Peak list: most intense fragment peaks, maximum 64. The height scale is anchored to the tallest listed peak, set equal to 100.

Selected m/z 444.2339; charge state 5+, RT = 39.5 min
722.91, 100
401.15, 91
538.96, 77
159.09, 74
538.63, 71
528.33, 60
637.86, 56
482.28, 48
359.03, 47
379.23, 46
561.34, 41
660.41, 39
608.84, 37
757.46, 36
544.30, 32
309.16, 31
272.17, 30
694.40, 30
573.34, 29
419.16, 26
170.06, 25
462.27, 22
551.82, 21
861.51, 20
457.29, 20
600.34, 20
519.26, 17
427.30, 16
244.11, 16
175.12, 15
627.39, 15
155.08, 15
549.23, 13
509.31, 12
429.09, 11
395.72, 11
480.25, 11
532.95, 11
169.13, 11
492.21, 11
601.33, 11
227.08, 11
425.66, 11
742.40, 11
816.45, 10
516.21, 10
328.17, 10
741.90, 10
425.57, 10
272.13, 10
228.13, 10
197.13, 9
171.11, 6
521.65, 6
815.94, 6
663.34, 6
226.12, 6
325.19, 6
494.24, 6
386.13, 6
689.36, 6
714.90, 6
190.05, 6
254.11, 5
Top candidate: EAAM[Oxidation]PAWGLEQRPHVAGKPR
Estimated probability: 0.99
Mods: oxidation on M4; Theoretical neutral mass: 2216.1273 Da; Precursor error: +2.6 ppm; Backbone bonds with an ion: 15 of 19; Species: Homo sapiens; Precursor neutral mass: 2216.133 Da
What each peak is: 175.12 y1, 272.17 y2, 457.29 y4, 528.33 y5, 627.39 y6, 861.51 y8, 509.31 y9++, 573.34 y10++, 637.86 y11++, 425.57 y11+++, 694.40 y12++, 722.91 y13++, 482.28 y13+++, 815.94 y14++, 544.30 y14+++, 600.34 y16+++, 272.13 b3, 419.16 b4, 516.21 b5, 254.11 b3-H2O, 401.15 b4-H2O, 171.11 GL internal, 228.13 VAG internal, 244.11 WG internal, 159.09 immonium W, 816.45 y14++ iso1

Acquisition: The material is from Homo sapiens. The sample: treatment: SP1 motif DNA; method: label-free; digestion: trypsin and LysC. The digest was prepared with trypsin. Precursor fragmentation: HCD.